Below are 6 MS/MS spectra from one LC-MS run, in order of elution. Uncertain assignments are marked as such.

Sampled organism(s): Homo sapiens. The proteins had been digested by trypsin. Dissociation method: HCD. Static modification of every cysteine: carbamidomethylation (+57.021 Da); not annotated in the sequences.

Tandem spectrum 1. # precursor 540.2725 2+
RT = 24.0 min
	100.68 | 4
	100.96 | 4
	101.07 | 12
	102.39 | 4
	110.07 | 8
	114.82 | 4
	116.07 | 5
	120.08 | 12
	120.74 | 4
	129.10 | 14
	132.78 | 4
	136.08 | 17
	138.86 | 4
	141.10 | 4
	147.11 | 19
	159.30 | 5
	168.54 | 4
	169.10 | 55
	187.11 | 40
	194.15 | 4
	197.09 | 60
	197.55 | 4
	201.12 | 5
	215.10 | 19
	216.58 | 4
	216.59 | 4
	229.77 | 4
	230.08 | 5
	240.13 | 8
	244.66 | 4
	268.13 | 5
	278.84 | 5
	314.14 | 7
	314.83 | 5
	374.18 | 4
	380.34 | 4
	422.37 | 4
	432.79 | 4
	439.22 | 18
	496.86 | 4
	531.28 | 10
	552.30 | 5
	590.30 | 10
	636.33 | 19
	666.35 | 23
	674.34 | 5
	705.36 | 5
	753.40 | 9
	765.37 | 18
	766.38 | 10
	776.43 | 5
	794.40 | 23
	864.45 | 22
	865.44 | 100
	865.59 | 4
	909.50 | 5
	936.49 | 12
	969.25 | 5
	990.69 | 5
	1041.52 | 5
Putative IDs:
#1 (ac)-TAAQNLYEK (confidence 0.99)
Theoretical neutral mass: 1078.5295 Da
Intensity explained: 52%
Stretches of unproven order: T1-A2, Y7-E8
Fragment assignments: y1+ (147.11); y3+ (439.22); y4+ (552.30); y5+ (666.35); y6+ (794.40); y7+ (865.44); b2+ (215.10); y1-H2O+ (129.10); b2-H2O+ (197.09); b3-H2O+ (268.13); a1+ (116.07); a2+ (187.11); AQN internal (314.14); Imm-Q (101.07); Imm-Y (136.08)

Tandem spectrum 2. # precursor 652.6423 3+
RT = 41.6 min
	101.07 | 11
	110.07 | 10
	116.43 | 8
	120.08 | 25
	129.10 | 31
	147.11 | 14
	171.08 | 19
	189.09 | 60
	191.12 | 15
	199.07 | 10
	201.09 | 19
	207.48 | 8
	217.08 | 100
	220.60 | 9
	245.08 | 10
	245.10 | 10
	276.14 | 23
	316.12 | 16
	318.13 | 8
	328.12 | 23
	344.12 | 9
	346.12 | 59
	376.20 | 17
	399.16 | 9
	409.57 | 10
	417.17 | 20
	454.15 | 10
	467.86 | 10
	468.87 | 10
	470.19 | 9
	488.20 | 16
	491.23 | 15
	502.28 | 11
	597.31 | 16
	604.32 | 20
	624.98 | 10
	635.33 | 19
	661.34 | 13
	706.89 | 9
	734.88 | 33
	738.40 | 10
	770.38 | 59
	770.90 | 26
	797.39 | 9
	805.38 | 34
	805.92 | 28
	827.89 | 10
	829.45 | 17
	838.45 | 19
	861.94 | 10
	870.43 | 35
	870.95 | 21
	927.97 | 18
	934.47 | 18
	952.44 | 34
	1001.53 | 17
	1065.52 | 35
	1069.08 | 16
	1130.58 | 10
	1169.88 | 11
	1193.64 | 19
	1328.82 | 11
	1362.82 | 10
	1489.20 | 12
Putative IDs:
#1 TDEAAFQKLM(ox)SNLDSNR (confidence 0.99)
Theoretical neutral mass: 1954.9055 Da
Intensity explained: 52%
Stretches of unproven order: T1-D2, L9-M10, S11-L13, S15-R17
Fragment assignments: y3+ (376.20); y4+ (491.23); y7+ (805.38); y9+ (1065.52); y10++ (597.31); y11++ (661.34); y13++ (770.38); y15++ (870.43); b2+ (217.08); b3+ (346.12); b4+ (417.17); b5+ (488.20); y14-NH3++ (797.39); b2-H2O+ (199.07); b3-H2O+ (328.12); b4-H2O+ (399.16); b5-H2O+ (470.19); a2+ (189.09); a3+ (318.13); EA internal (201.09); DE internal (245.08); FQ internal (276.14); DEA internal (316.12); Imm-Q (101.07); Imm-F (120.08)

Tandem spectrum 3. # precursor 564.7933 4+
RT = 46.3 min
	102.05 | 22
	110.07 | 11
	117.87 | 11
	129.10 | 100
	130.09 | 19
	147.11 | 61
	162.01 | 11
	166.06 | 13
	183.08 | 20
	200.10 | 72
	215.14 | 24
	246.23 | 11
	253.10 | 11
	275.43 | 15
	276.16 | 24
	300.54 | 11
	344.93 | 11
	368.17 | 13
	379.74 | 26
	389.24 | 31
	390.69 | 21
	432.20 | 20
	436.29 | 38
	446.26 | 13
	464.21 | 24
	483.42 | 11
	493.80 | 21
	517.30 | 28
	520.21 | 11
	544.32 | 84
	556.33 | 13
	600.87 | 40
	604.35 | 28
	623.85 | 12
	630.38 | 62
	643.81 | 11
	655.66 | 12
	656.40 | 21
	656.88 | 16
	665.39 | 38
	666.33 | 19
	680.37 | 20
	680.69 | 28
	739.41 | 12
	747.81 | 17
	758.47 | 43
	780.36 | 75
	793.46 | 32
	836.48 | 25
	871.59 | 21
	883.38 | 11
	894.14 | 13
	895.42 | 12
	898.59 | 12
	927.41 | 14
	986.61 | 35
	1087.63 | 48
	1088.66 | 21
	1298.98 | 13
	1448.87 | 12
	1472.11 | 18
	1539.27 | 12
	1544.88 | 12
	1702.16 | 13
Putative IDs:
#1 AQLHDTNM(ox)ELTDLKLQLEK (confidence 0.99)
Theoretical neutral mass: 2255.1467 Da
Intensity explained: 65%
Stretches of unproven order: A1-Q2, L3-T6
Fragment assignments: y1+ (147.11); y2+ (276.16); y3+ (389.24); y4+ (517.30); y5+ (630.38); y6+ (758.47); y6++ (379.74); y7++ (436.29); y8+ (986.61); y8++ (493.80); y9+ (1087.63); y9++ (544.32); y10++ (600.87); y11++ (665.39); b2+ (200.10); b6+ (666.33); b7+ (780.36); b7++ (390.69); b8+ (927.41); b8++ (464.21); y1-H2O+ (129.10); y1-NH3+ (130.09); y11-NH3++ (656.88); b2-NH3+ (183.08); b9-NH3++ (520.21); LT internal (215.14); Imm-E (102.05); Imm-H (110.07)

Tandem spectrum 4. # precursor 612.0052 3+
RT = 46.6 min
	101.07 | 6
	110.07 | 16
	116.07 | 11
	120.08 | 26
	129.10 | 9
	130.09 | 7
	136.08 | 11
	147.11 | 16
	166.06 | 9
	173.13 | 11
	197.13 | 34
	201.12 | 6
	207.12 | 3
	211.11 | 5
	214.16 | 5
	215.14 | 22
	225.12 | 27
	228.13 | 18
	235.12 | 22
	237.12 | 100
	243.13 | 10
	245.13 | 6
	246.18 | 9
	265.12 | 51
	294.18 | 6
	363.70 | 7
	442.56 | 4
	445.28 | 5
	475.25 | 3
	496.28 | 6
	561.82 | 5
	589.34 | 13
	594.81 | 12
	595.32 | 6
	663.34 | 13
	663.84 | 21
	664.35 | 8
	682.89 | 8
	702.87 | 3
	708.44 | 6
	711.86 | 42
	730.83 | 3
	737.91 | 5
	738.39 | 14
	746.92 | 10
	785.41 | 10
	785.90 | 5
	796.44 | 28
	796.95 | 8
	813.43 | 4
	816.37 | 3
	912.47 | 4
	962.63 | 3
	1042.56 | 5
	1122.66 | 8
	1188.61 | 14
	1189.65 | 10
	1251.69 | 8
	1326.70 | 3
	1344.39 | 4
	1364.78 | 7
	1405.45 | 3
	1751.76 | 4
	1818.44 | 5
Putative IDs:
#1 (ac)-TVVQLEGDNKLVTTFK (confidence 0.90)
Theoretical neutral mass: 1832.9884 Da
Intensity explained: 28%
Stretches of unproven order: T1-V2, L5-E6, G7-K10, L11-V12
Fragment assignments: y1+ (147.11); y2+ (294.18); y4+ (496.28); y6+ (708.44); y10++ (561.82); y12++ (682.89); y13++ (746.92); y14++ (796.44); b2+ (243.13); y1-H2O+ (129.10); y1-NH3+ (130.09); y13-H2O++ (737.91); y13-NH3++ (738.39); b2-H2O+ (225.12); a1+ (116.07); a2+ (215.14); Imm-Q (101.07); Imm-F (120.08)

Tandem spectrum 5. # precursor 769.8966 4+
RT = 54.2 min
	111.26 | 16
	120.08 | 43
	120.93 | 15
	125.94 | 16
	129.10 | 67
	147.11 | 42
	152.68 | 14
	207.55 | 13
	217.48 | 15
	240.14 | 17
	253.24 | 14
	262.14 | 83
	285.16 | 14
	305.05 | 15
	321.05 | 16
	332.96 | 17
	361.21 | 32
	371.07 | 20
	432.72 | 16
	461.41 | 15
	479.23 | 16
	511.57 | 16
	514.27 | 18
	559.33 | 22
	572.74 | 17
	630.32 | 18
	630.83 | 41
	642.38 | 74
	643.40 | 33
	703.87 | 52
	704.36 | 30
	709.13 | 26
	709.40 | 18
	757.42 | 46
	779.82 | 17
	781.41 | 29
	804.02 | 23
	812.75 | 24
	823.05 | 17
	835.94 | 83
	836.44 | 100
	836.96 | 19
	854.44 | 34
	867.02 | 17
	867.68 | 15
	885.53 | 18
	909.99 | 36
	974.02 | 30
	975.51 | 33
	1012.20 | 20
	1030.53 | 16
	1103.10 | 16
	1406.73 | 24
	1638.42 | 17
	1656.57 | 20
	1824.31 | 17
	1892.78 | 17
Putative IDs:
#1 EDLRVLM(ox)EKEFPGFLENQKDPLAVDK (confidence 0.90)
Theoretical neutral mass: 3075.5587 Da
Intensity explained: 44%
Stretches of unproven order: E1-R4, V5-K9, P12-F14, L15-E16, N17-K19, P21-A23
Fragment assignments: y1+ (147.11); y2+ (262.14); y3+ (361.21); y6+ (642.38); y7+ (757.42); y15++ (835.94); y17++ (974.02); b4+ (514.27); b10++ (630.32); b11+ (1406.73); b11++ (703.87); b14++ (854.44); b16++ (975.51); y1-H2O+ (129.10); b6-NH3+ (709.40); Imm-F (120.08)

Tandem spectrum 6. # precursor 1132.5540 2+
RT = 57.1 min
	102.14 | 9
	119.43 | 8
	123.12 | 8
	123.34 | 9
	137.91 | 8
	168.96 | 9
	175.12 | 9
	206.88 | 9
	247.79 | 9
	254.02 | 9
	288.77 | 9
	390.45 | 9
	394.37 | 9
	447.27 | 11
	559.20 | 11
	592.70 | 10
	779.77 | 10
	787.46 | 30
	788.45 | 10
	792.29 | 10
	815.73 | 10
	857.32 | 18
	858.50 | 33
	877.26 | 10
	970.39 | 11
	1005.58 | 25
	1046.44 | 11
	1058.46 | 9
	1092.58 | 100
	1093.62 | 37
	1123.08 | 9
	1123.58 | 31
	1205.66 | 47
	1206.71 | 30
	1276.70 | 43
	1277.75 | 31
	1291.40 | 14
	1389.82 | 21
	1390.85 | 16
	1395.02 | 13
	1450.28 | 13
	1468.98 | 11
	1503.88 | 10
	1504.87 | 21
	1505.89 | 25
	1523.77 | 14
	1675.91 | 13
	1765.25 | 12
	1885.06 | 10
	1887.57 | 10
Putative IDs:
#1 QSGEDNQDLAISFAGNGLSALR selected as M+1 (confidence 0.60)
Fragment assignments: y1+ (175.12); y11+ (1092.58); y12+ (1205.66); y13+ (1276.70); b9-NH3+ (970.39)